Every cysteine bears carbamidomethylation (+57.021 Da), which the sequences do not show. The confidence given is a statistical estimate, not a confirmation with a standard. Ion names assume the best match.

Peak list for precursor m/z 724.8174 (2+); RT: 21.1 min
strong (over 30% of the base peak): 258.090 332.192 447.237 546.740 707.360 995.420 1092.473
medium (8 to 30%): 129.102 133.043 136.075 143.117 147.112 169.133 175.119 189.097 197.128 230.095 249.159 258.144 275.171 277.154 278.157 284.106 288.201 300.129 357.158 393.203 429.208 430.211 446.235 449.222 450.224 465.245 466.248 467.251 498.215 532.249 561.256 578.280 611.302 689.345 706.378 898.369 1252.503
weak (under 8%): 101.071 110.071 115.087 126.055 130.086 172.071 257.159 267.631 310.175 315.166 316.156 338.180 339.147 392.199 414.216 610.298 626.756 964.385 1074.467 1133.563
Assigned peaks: [(101.071, "imm(Q)"), (129.102, "y1-H2O+"), (130.086, "y1-NH3+"), (133.043, "imm(C(cam))"), (136.075, "imm(Y)"), (147.112, "y1+"), (169.133, "a2+"), (197.128, "b2+"), (310.175, "y2+"), (339.147, "b3-H2O+"), (357.158, "b3+"), (498.215, "y8++"), (546.740, "y9++"), (626.756, "y10++"), (898.369, "y7+"), (995.420, "y8+"), (1074.467, "y9-H2O+"), (1092.473, "y9+"), (1252.503, "y10+")]
Proposed peptides: {"VPCPPGQECNYK": 0.99}
Theoretical neutral mass: 1447.6224 Da
Precursor error: -1.5 ppm
Matched intensity: 38%
Precursor neutral mass: 1447.620 Da
Order not fixed by the main ion series: V1-P2, G6-N10

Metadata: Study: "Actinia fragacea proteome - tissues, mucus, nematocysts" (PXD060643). The sample derives from Actinia fragacea. Sample conditions: extract: SDT buffer protein extract, trypsin digest. The proteins underwent trypsin digestion. The peptides were measured on Q Exactive HF.